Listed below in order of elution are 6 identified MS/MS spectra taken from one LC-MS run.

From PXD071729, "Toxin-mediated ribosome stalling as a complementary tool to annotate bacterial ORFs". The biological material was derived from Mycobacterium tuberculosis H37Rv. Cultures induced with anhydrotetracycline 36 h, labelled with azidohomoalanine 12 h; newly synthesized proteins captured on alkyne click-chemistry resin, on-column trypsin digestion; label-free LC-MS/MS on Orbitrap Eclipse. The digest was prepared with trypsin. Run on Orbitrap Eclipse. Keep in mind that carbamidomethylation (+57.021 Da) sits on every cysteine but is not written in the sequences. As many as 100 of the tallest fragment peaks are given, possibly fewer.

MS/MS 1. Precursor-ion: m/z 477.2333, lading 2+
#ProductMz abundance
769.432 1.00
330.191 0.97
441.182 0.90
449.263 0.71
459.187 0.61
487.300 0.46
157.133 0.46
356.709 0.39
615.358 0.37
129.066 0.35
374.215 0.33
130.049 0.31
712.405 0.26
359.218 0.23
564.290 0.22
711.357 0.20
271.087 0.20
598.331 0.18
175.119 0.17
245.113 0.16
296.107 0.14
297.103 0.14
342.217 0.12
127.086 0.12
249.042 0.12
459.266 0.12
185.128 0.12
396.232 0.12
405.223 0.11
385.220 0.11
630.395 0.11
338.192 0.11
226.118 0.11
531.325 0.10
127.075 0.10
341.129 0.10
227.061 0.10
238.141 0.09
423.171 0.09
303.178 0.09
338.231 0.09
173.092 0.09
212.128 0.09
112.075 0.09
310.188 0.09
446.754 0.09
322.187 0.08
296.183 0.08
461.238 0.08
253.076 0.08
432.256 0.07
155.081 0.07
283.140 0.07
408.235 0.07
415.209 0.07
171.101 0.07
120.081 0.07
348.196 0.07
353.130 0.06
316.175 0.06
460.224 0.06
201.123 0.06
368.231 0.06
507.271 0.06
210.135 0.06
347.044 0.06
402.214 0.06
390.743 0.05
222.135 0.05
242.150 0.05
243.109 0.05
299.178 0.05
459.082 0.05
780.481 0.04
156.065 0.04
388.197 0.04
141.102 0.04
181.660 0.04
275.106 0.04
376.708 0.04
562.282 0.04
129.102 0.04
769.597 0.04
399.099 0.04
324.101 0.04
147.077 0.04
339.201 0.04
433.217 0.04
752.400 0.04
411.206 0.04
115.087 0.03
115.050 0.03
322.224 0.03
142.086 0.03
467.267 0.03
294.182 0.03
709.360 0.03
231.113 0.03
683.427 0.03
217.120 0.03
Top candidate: GGQFGGQFR
How sure: 0.90
Could also be: nothing close
Modified residues: none
Monoisotopic mass: 952.4515 Da
Precursor mass error: +0.6 ppm
Protein: Uncharacterized protein Rv2913c (Rv2913c, P9WJH9)
Protein positions: 577-585
Species: Mycobacterium tuberculosis
Measured neutral mass: 952.452 Da
Fragment matches: {"b2": 115.050, "imm F": 120.081, "y1": 175.119, "b3": 243.109, "y2": 322.187, "y3-17": 433.217, "y4": 507.271, "y5": 564.290, "y6": 711.357}
Likely co-fragmented peptide: ALGPQLAQR [z=2] - b2 185.128, b3 242.150, y2 303.178, b4 339.201, y3 374.215, y4 487.300, y5 615.358, y6 712.405, y7 769.432

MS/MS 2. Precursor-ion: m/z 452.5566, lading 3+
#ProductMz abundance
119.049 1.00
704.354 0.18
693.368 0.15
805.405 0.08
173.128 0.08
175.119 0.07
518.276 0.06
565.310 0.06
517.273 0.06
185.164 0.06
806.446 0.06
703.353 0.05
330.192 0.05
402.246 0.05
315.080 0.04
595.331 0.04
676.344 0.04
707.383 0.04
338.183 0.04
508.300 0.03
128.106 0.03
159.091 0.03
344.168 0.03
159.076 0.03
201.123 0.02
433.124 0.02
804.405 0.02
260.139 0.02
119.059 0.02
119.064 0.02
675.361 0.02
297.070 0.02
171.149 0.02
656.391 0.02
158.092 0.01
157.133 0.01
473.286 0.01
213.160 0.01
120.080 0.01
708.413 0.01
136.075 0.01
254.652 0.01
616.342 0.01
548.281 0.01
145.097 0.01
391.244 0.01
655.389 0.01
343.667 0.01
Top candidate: DATADSSLSPVHR
How sure: 0.90
Could also be: nothing close
Modified residues: none
Monoisotopic mass: 1354.6477 Da
Precursor mass error: +0.2 ppm
Protein: Carboxylesterase/phospholipase LipF (lipF, O06350)
Protein positions: 340-352
Species: Mycobacterium tuberculosis
Measured neutral mass: 1354.648 Da
Fragment matches: {"y1-17": 158.092, "a2": 159.076, "y1": 175.119, "y4(2+)": 254.652, "y4": 508.300, "y5": 595.331, "y6": 708.413}

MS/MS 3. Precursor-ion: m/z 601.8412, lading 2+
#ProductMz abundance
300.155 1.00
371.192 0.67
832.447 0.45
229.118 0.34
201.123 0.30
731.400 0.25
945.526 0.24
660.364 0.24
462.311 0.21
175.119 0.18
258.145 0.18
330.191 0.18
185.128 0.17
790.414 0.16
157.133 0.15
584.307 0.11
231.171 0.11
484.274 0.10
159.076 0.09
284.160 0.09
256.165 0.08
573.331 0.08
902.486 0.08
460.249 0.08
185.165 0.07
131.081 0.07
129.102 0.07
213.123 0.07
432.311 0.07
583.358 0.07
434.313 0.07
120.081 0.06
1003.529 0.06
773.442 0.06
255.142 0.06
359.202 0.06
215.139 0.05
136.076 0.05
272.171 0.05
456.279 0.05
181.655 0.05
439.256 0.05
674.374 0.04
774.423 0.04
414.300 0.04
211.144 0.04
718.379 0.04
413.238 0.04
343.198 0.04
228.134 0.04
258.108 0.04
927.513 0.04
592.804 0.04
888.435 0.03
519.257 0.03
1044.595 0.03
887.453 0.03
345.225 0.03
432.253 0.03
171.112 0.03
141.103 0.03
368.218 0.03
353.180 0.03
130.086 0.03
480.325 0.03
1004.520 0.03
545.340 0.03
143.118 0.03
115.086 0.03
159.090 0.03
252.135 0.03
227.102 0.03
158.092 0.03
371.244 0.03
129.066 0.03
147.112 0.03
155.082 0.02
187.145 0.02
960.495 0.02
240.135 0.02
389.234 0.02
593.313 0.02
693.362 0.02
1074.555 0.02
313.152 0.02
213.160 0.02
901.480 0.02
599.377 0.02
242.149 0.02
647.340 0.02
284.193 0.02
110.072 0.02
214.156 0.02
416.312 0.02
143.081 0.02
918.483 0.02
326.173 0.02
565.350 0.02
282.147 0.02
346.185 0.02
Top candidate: SAVLTASLTSPR
How sure: 0.99
Could also be: nothing close
Modified residues: none
Monoisotopic mass: 1201.6667 Da
Precursor mass error: +1.0 ppm
Protein: Molybdopterin molybdenumtransferase 2 (moaE2, P9WJQ5)
Protein positions: 335-346
Species: Mycobacterium tuberculosis
Measured neutral mass: 1201.668 Da
Fragment matches: {"a2": 131.081, "y1-17": 158.092, "b2": 159.076, "y1": 175.119, "b3-18": 240.135, "y2-17": 255.142, "b3": 258.145, "y2": 272.171, "int. AVL": 284.193, "y3": 359.202, "y4": 460.249, "y5": 573.331, "y6": 660.364, "y7": 731.400, "y8": 832.447, "y9-18": 927.513, "y9": 945.526, "y10": 1044.595}

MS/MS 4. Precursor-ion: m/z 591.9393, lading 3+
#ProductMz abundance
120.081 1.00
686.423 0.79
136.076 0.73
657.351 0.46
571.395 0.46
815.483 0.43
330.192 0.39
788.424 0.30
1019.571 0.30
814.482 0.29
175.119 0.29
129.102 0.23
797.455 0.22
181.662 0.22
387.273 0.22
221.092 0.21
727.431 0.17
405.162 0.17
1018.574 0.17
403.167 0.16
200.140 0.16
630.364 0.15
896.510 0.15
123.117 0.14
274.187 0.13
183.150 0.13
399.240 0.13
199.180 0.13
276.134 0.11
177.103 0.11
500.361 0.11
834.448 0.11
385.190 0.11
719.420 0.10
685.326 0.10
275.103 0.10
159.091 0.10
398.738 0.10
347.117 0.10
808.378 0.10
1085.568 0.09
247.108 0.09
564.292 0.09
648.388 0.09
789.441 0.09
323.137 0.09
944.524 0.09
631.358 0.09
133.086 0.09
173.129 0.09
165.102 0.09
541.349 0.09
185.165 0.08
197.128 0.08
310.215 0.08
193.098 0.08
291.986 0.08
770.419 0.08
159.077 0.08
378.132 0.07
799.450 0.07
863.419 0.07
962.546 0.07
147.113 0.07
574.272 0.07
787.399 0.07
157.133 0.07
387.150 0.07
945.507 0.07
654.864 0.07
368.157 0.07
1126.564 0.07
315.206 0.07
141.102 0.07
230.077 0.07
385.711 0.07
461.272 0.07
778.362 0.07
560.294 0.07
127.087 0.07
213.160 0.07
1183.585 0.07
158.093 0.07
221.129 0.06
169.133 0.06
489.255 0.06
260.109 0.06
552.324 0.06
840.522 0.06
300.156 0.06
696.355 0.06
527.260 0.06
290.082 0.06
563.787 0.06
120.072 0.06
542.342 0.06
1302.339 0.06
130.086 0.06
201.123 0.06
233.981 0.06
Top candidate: ASDMWGPKEDPAWQR
How sure: 0.90
Could also be: nothing close
Modified residues: none
Monoisotopic mass: 1772.7941 Da
Precursor mass error: +1.1 ppm
Protein: Diacylglycerol acyltransferase/mycolyltransferase Ag85A (fbpA, P9WQP3)
Protein positions: 219-233
Species: Mycobacterium tuberculosis
Measured neutral mass: 1772.796 Da
Fragment matches: {"y1-17": 158.093, "b2": 159.077, "imm W": 159.091, "y1": 175.119, "y3": 489.255, "y4": 560.294, "y9(2+)": 563.787, "y5": 657.351, "y13(2+)": 808.378, "y9": 1126.564, "y10": 1183.585}

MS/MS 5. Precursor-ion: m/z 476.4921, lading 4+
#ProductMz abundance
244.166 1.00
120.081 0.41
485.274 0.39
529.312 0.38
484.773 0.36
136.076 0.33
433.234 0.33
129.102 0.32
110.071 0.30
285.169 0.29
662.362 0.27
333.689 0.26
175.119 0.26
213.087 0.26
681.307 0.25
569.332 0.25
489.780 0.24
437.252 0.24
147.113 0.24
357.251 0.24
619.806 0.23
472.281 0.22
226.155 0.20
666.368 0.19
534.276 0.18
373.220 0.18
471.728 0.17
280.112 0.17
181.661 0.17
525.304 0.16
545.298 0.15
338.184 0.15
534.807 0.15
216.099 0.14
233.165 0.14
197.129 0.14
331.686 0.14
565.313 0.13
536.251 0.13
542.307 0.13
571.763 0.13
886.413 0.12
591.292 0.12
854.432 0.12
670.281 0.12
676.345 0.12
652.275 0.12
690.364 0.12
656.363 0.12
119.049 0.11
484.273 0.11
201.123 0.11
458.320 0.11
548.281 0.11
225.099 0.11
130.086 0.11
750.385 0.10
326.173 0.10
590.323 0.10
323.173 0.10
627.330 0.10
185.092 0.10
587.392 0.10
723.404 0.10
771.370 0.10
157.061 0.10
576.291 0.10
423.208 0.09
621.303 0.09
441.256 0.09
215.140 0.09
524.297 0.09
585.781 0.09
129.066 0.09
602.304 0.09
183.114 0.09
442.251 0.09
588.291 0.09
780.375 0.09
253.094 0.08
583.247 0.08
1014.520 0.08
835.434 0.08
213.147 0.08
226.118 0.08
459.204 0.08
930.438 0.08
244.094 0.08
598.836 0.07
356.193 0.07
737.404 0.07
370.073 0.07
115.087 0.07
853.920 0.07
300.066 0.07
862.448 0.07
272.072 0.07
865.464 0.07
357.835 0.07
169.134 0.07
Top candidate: VPDAGHLVHDEAPQVYR
How sure: 0.99
Could also be: nothing close
Modified residues: none
Monoisotopic mass: 1901.9384 Da
Precursor mass error: +0.5 ppm
Protein: Possible hydrolase (Rv3591c, I6YGL1)
Protein positions: 229-245
Species: Mycobacterium tuberculosis
Measured neutral mass: 1901.939 Da
Fragment matches: {"imm H": 110.071, "imm Y": 136.076, "a2": 169.134, "y1": 175.119, "b2": 197.129, "y5-17(2+)": 323.173, "y5(2+)": 331.686, "y2": 338.184, "y7-17(2+)": 423.208, "y3": 437.252, "y4-17": 548.281, "y4": 565.313, "b11(2+)": 585.781, "b12(2+)": 621.303, "y5": 662.362, "b7": 690.364, "y15(2+)": 853.920, "y7": 862.448}
Likely co-fragmented peptide: NECFLSHKDDSPDLPK [z=4] - y1 147.113, b2 244.094, y2 244.166, y3 357.251, y4 472.281, y5 569.332, y6 656.363, y8 886.413, y9 1014.520

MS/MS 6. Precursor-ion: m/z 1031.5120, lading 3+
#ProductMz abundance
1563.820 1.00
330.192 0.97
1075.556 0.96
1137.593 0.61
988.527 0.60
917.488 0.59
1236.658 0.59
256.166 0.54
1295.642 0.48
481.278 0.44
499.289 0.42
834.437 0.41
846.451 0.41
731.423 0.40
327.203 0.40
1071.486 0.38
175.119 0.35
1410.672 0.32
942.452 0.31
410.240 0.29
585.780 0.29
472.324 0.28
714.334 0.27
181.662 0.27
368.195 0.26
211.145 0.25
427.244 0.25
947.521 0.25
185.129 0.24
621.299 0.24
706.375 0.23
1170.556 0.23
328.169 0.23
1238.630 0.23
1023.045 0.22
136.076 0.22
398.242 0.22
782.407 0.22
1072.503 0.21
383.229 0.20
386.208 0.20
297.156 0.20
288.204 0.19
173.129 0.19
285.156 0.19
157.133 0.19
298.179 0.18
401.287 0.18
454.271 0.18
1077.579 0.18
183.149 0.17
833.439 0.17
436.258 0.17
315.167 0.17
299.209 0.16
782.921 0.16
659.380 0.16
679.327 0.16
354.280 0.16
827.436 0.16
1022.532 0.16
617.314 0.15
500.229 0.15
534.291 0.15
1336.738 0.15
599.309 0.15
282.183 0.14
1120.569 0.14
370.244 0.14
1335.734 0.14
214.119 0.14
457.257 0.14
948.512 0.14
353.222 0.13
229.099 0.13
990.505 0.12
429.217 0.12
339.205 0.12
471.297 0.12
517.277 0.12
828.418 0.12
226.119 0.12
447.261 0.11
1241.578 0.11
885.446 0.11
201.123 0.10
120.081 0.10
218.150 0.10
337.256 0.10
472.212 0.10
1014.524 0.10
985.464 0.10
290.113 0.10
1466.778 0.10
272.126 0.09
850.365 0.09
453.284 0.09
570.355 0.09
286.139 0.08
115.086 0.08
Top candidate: SIPLSSDVDLDEVAAGLDGYSAADCVALLR
How sure: 0.90
Could also be: nothing close
Modified residues: only the fixed ones
Monoisotopic mass: 3091.5020 Da
Precursor mass error: +3.9 ppm
Protein: Conserved ATPase (Rv0435c, P96281)
Protein positions: 648-677
Species: Mycobacterium tuberculosis
Measured neutral mass: 3091.514 Da
Fragment matches: {"imm Y": 136.076, "a2": 173.129, "y1": 175.119, "b2": 201.123, "int. GLD": 286.139, "y2": 288.204, "b3": 298.179, "y3": 401.287, "y4": 472.324, "y6": 731.423, "y7": 846.451, "y8": 917.488, "y9": 988.527, "y10": 1075.556, "y11": 1238.630, "y12": 1295.642, "y13": 1410.672}